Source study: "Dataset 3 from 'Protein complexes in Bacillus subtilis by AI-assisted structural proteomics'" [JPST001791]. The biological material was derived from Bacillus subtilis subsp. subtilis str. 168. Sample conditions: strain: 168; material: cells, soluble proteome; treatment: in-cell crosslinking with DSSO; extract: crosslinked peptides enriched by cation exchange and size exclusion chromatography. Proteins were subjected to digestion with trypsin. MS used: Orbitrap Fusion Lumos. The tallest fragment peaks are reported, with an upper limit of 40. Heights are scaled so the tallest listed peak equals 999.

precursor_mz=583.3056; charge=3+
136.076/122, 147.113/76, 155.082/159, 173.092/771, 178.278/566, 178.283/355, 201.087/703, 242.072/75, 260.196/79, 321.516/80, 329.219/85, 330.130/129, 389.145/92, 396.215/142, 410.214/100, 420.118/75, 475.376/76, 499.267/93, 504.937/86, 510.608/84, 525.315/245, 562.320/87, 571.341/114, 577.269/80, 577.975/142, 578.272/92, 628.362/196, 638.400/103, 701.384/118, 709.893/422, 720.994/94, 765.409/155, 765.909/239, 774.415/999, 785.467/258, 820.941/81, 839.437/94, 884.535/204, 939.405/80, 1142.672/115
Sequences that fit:
1. AEEYNGTVVFLHQIK (near certain)
Chemical formula: C80H122N20O24
Mass error: +0.5 ppm
Bonds covered: 10 of 14
Species: Bacillus subtilis
Measured neutral mass: 1746.895 Da
Residues the ladder does not order: A1-E2, G6-V8, H12-Q13
Peak identities: 136.076 [immonium Y] | 147.113 [y1+] | 173.092 [a2+] | 201.087 [b2+] | 260.196 [y2+] | 330.130 [b3+] | 525.315 [y4+] | 571.341 [y10++] | 628.362 [y11++] | 638.400 [y5+] | 701.384 [y12-NH3++] | 709.893 [y12++] | 765.409 [y13-H2O++] | 765.909 [y13-H2O++ isotope] | 774.415 [y13++] | 785.467 [y6+] | 884.535 [y7+]